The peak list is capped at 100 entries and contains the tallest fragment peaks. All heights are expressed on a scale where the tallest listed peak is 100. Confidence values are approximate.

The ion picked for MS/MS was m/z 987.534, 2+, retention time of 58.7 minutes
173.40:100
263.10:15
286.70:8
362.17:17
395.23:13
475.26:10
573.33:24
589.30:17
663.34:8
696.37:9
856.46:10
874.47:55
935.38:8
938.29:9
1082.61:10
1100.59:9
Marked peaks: y6 at 573.33, y9 +PGF at 874.47, b2 +DF at 263.10, b3 +V at 362.17, b4 +L at 475.26, b5 +N at 589.30, b10 at 1100.59, y9-H2O at 856.46
Leading candidate: DFVLNPLSTLPGFPTLTAA
How sure: 0.90
Modified residues: none
Calculated mass: 1973.0510 Da
Matched intensity: 49%
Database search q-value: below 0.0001
Protein's organism: Ferrimicrobium acidiphilum
Observed mass: 1973.053 Da

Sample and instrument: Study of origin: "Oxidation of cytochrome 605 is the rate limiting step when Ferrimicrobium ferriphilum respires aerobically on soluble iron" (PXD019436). organism=Ferrimicrobium acidiphilum DSM 19497. The sample: run type: fraction series; strain: DSM 19497; material: cells; fraction: basic reverse phase fraction 06. Cleavage enzyme: trypsin. The peptide ions were fragmented by HCD; the mass spectrometer was Orbitrap Fusion.